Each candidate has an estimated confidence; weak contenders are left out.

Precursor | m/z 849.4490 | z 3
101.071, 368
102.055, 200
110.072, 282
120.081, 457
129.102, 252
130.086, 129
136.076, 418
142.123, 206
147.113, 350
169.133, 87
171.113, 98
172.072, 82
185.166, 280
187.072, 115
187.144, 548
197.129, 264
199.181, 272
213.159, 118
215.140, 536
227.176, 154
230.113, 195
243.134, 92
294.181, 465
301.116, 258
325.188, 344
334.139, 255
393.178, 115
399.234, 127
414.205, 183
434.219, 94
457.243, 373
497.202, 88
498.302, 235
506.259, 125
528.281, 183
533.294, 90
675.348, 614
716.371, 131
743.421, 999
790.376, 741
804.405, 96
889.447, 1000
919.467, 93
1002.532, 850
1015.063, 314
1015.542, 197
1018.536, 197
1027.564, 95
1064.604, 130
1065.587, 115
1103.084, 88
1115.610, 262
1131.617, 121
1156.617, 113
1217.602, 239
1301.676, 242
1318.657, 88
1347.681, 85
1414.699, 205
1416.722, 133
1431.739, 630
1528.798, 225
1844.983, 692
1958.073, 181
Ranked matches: {"ITQYIYHVLNGEILVDFAYFK": "secure, 99%"}
Mods: none | Chemical formula: C124H180N26O32 | Calculated mass: 2545.3257 Da | Explained intensity: 73%
Peak identities:
101.071, 368 imm. Q
102.055, 200 imm. E
110.072, 282 imm. H
120.081, 457 imm. F
129.102, 252 y(1)-H2O
130.086, 129 y(1)-NH3
136.076, 418 imm. Y
142.123, 206 none
147.113, 350 y(1)
169.133, 87 none
171.113, 98 none
172.072, 82 internal NG
185.166, 280 internal VL-CO
187.072, 115 internal GE
187.144, 548 a(2)
197.129, 264 b(2)-H2O
199.181, 272 internal IL-CO
213.159, 118 internal VL
215.140, 536 b(2)
227.176, 154 internal IL
230.113, 195 internal TQ
243.134, 92 internal EI
294.181, 465 y(2)
301.116, 258 internal NGE
325.188, 344 b(3)-H2O
334.139, 255 internal DFA
393.178, 115 internal TQY
399.234, 127 none
414.205, 183 none
434.219, 94 none
457.243, 373 y(3)
497.202, 88 internal DFAY
498.302, 235 none
506.259, 125 b(4)
528.281, 183 y(4)
533.294, 90 none
675.348, 614 y(5)
716.371, 131 b(12)²⁺
743.421, 999 none
790.376, 741 y(6)
804.405, 96 none
889.447, 1000 y(7)
919.467, 93 b(7)
1002.532, 850 y(8)
1015.063, 314 none
1015.542, 197 none
1018.536, 197 b(8)
1027.564, 95 none
1064.604, 130 none
1065.587, 115 none
1103.084, 88 none
1115.610, 262 y(9)
1131.617, 121 b(9)
1156.617, 113 none
1217.602, 239 none
1301.676, 242 y(11)
1318.657, 88 none
1347.681, 85 none
1414.699, 205 b(12)-NH3
1416.722, 133 none
1431.739, 630 b(12)
1528.798, 225 y(13)
1844.983, 692 none
1958.073, 181 none

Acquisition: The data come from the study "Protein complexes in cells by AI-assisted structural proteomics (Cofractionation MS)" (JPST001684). Derived from Bacillus subtilis subsp. subtilis str. 168. Recorded for this sample: strain: 168. Digestion enzyme: trypsin. The instrument used was Q Exactive.